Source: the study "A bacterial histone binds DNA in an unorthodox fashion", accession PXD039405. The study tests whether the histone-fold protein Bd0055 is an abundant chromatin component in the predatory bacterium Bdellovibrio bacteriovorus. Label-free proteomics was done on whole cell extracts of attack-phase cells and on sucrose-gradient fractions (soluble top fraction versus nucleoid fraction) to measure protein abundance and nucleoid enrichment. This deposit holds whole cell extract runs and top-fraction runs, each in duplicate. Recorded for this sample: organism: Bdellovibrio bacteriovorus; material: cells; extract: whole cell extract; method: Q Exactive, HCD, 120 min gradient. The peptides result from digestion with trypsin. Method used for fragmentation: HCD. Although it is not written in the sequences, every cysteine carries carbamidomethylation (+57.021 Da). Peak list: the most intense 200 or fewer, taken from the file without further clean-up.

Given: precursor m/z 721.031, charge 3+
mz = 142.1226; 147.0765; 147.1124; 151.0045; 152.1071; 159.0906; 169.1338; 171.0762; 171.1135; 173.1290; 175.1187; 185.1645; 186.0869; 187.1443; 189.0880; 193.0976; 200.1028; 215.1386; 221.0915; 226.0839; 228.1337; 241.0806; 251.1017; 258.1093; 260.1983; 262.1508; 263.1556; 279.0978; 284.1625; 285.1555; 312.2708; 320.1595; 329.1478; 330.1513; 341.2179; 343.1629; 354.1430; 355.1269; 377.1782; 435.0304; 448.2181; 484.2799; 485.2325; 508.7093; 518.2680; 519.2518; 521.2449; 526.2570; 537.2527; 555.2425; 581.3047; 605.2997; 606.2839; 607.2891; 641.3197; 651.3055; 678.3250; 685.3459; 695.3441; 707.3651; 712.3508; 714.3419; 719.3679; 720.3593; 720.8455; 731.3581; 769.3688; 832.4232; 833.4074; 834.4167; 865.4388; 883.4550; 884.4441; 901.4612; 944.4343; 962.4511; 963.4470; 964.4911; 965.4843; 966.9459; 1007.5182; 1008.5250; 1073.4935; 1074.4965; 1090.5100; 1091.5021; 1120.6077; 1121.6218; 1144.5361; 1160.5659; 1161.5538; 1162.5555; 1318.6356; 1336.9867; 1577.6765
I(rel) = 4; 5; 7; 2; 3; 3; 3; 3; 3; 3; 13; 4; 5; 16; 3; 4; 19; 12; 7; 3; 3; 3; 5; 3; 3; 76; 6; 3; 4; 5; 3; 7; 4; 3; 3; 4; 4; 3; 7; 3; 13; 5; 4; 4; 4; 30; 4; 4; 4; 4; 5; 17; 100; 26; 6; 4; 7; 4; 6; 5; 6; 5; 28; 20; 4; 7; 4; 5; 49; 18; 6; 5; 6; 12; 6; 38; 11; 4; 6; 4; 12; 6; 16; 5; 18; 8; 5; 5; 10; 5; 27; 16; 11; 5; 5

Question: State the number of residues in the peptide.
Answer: Length: 21 residues.

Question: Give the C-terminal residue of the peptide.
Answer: R, arginine.

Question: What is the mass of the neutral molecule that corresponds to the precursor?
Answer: 2160.071 Da, i.e. (m/z − 1.00728) × 3.

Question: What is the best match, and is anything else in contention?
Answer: LTSTVDNLGVAQENLSAAN[Deamidated]SR (0.99)

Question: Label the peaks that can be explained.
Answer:
y1	175.12
y2	262.15
y3	377.18
y4	448.22
y5	519.25
y6	606.28
y7	719.37
y8	833.41
y9	962.45
y10	1090.51
y11	1161.55
b2	215.14
b7	731.36
b9	901.46
y9-H2O	944.43
y10-NH3	1073.49
b3-H2O	284.16
b5-H2O	484.28
b9-H2O	883.46
a2	187.14
int. TS-H2O	171.08
int. LG	171.11
int. TS	189.09
int. AQ	200.10
int. NL	228.13
int. QE	258.11
int. NLG	285.16
int. VDN	329.15
int. LGVA	341.22
int. DNL	343.16
int. QENL	485.23
y2 isotope	263.16
y6 isotope	607.29
y8 isotope	834.42
y9 isotope	963.45
y10-NH3 isotope	1074.50
y11 isotope	1162.56

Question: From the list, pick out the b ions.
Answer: b2, b7 and b9.

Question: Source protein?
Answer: Flagellin (fliC5, Q6H8R3, Bdellovibrio bacteriovorus), residues 215 to 235 (not unique: other genes encoding it, 1).